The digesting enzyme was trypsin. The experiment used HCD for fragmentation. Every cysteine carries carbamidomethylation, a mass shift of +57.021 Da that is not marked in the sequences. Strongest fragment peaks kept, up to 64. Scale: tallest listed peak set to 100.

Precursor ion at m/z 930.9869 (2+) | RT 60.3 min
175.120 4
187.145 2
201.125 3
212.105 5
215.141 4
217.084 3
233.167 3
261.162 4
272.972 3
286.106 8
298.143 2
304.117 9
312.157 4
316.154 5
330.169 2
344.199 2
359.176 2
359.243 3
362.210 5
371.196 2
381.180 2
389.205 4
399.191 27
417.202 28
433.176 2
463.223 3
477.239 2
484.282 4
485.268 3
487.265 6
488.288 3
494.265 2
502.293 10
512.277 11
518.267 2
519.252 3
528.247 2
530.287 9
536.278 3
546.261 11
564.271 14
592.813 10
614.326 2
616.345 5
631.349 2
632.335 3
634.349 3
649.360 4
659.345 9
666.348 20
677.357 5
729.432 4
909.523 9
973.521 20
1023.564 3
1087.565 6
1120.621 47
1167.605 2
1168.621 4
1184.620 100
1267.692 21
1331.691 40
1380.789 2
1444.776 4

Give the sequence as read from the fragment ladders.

A neutral mass of 1859.959 Da follows from the precursor at m/z 930.9869 with charge 2+.

y series | from C-terminus | start H2O + H+ (19.018):
y1 175.120: +156.102 = R
y3 359.243: +184.123 = maybe A + L/I; order not shown
y4 488.288: +129.045 = E
y5 616.345: +128.057 = Q
y6 729.432: +113.087 = L/I
y8 973.521: +244.089 = maybe D + E, or M(+15.99) + P; order not shown
y9 1087.565: +114.044 = N
y10 1184.620: +97.055 = P
y11 1331.691: +147.071 = F
y12 1444.776: +113.085 = L/I
Subtract the last y ion from the whole peptide (MH+): 416.19 = a gap (residues unknown)

From a start of one proton (1.007), the b ions read from the N-terminal end:
b2 201.125: +200.118 = maybe L/I + S, or T + V; order not shown
b3 316.154: +115.029 = D
b4 417.202: +101.048 = T
b5 530.287: +113.085 = L/I
b6 677.357: +147.070 = F

From these steps alone: [200.118]DTLFPN[244.089]LQE[184.123]R. Any L could be I.

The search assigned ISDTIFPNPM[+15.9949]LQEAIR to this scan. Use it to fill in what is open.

IS weighs 200.116, for the gap of 200.118.
PM[+15.9949] weighs 244.088, for the gap of 244.089.
AI weighs 184.121, for the gap of 184.123.
Whole peptide: calculated 1859.945 Da, measured 1859.959.

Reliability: very high
Peak assignments:
mz,ion
175.120,y1
187.145,TI-28 internal
201.125,b2
212.105,PN internal
215.141,TI internal
217.084,DT internal
233.167,IF-28 internal
261.162,IF internal
286.106,SDT-18 internal
298.143,b3-18
304.117,SDT internal
312.157,DTI-18 internal
316.154,b3
330.169,DTI internal
344.199,TIF-18 internal
359.176,FPN internal
359.243,y3
362.210,TIF internal
371.196,LQE internal
389.205,a4
399.191,b4-18
417.202,b4
477.239,DTIF internal
487.265,y8^2
488.288,y4
502.293,a5
512.277,b5-18
530.287,b5
592.813,y10^2
616.345,y5
634.349,y11-64^2
649.360,a6
659.345,b6-18
666.348,y11^2
677.357,b6
729.432,y6
909.523,y8-64
973.521,y8
1023.564,y9-64
1087.565,y9
1120.621,y10-64
1184.620,y10
1267.692,y11-64
1331.691,y11
1444.776,y12